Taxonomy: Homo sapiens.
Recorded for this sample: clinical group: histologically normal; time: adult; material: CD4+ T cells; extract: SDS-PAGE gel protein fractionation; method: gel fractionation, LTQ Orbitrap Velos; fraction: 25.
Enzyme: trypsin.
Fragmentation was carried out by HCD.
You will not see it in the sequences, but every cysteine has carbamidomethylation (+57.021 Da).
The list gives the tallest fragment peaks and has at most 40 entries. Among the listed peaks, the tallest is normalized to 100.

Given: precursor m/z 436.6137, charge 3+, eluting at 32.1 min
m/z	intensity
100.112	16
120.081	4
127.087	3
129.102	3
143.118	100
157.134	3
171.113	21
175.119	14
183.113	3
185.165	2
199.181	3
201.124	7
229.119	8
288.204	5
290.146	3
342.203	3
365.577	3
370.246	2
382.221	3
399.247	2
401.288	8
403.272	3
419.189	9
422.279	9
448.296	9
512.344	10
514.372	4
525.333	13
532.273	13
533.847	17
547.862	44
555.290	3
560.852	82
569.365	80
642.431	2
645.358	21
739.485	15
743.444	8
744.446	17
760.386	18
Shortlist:
#1 (+43.01)-GLAKRPGALLLR (0.95)
Mods: carbamylation on the N-terminus
Formula: C58H106N20O14
Mass error: -0.4 ppm
Explained intensity: 20%
Backbone bonds with an ion: 10 of 11
Ions assigned: 175.119 [y1], 288.204 [y2], 365.577 [y10^3+], 370.246 [y7^2+], 401.288 [y3], 403.272 [y11^3+], 448.296 [y8^2+], 512.344 [y9^2+], 514.372 [y4], 547.862 [y10^2+], 642.431 [y6], 739.485 [y7]